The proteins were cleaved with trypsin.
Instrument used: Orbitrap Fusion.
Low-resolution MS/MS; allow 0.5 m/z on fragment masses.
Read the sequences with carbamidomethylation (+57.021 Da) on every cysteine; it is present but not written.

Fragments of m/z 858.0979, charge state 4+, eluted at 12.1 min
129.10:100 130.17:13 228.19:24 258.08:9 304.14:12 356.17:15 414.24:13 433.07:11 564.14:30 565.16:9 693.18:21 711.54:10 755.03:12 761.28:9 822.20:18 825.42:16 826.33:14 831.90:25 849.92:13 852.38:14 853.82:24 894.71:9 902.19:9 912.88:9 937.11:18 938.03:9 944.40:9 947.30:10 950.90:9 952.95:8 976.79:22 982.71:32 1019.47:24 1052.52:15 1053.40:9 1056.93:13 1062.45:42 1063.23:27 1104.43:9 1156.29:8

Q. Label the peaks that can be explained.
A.
m/z 228.19: b2
m/z 304.14: y2
m/z 356.17: b3
m/z 433.07: y3
m/z 564.14: y4
m/z 693.18: y5
m/z 822.20: y6
m/z 831.90: b14^2+ or b21^3+
m/z 853.82: parent-18^4+
m/z 937.11: y7
m/z 938.03: y7 isotope
m/z 952.95: b16^2+ or y15^2+
m/z 982.71: y24^3+
m/z 1156.29: y19^2+

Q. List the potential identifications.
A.
  VKQEPYDEEGVNHHQNQDDDDDEEMEER, confident